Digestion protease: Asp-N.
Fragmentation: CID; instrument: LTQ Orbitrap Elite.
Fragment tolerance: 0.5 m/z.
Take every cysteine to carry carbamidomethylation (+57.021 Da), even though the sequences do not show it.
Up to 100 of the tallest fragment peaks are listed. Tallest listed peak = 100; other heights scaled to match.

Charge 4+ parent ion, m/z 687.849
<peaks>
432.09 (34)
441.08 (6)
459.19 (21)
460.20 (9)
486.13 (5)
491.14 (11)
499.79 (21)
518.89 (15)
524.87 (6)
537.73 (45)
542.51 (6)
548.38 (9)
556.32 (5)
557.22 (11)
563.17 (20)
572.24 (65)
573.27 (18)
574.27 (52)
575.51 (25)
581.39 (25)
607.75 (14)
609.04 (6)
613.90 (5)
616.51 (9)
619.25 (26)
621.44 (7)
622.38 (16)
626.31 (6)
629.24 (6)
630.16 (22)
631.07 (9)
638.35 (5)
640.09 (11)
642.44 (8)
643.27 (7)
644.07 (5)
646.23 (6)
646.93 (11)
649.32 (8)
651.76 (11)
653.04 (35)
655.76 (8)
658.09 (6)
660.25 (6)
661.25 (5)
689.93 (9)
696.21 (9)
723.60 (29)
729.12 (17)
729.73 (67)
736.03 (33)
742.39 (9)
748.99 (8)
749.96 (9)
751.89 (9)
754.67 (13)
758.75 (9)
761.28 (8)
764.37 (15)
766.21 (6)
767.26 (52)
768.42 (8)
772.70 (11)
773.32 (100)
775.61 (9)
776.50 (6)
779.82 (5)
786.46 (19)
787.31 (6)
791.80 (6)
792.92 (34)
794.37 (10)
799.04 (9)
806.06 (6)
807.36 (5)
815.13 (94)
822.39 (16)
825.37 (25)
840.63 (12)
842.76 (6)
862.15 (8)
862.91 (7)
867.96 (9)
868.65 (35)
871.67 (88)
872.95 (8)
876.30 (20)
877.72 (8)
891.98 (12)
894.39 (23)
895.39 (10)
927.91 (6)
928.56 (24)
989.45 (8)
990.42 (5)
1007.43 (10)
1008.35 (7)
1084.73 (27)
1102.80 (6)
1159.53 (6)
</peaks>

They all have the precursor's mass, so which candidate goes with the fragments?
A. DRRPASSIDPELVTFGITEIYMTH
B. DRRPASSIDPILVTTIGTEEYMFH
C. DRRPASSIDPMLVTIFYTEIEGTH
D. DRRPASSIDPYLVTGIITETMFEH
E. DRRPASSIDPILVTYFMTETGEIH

(D)
Count of matched b and y ions: 15 for A, 11 for B, 9 for C, 25 for D and 13 for E.

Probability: 0.99
Marked peaks:
y3 432.09
b9^2+ 499.79
b10^2+ 548.38
y4 563.17
y5-H2O 646.23
b18^3+ 653.04
b20^3+ 729.73
b13^2+ 736.03
b21^3+ 773.32
b14^2+ 786.46
b15^2+ 815.13
b16^2+ 871.67
y7-H2O or y15^2+ 876.30
y7 894.39
y7 13C 895.39
b17^2+ 927.91
y8 1007.43
y8 13C 1008.35